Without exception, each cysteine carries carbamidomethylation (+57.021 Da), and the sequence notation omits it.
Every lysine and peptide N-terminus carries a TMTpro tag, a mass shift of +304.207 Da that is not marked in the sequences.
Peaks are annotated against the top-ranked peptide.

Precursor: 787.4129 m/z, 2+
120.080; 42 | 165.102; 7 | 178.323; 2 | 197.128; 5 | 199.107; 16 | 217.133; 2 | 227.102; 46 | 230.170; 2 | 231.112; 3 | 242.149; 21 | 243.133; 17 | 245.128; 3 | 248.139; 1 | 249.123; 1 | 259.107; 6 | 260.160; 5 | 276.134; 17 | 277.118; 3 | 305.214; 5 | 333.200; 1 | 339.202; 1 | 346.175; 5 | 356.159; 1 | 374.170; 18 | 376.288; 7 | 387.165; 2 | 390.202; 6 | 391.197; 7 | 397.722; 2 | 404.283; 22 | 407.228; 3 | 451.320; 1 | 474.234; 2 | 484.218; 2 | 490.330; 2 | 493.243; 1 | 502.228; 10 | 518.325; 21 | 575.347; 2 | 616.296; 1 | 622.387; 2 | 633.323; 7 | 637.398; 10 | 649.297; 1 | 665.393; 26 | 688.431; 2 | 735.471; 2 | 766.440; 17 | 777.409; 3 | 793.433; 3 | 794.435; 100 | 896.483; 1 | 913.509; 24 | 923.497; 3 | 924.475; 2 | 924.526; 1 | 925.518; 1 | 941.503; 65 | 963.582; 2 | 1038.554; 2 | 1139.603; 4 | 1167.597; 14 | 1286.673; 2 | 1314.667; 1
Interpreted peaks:
794.44  b4
941.50  b5
227.10  PE internal
120.08  Imm-F
665.39  b3
913.51  a5
404.28  b1
518.33  b2
242.15  y2-H2O
374.17  EFP internal
276.13  FQ internal
243.13  y2-NH3
766.44  a4
199.11  PE-CO internal
1167.60  b7
637.40  a3
502.23  PEFQ internal
376.29  a1
633.32  y5
390.20  y3-NH3
259.11  FE-H2O internal
260.16  y2
305.21  whole tag
1139.60  a7
277.12  FE internal
407.23  y3
777.41  b4-NH3
245.13  FP internal
923.50  b5-H2O
924.48  b5-NH3
1286.67  a8
1038.55  b6
490.33  a2
217.13  FP-CO internal
616.30  y5-NH3
356.16  EFP-H2O internal
249.12  FE-CO internal
1314.67  b8
248.14  FQ-CO internal
Potential peptides:
1. VNFEFPEFQL | 0.99
Modified residues: only the fixed ones; Molecular formula: C70[13C]7H109N13[15N]2O20; Precursor mass error: -2.3 ppm; Matched intensity: 90%; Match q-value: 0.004; Source protein: Small ribosomal subunit protein eS7 (RPS7, P62081); Location: 185-194

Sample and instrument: Sample origin: Homo sapiens. Sample conditions: strain: SK-N-BE(2)C; material: cells; medium: DMEM with 10% fetal bovine serum; mixed conditions: Regorafenib vs DMSO vehicle, DHODH shRNA knockdown vs LacZ control; fraction: fraction 7. enzyme=trypsin. The peptide ions were fragmented by HCD; the mass spectrometer was Orbitrap Fusion Lumos.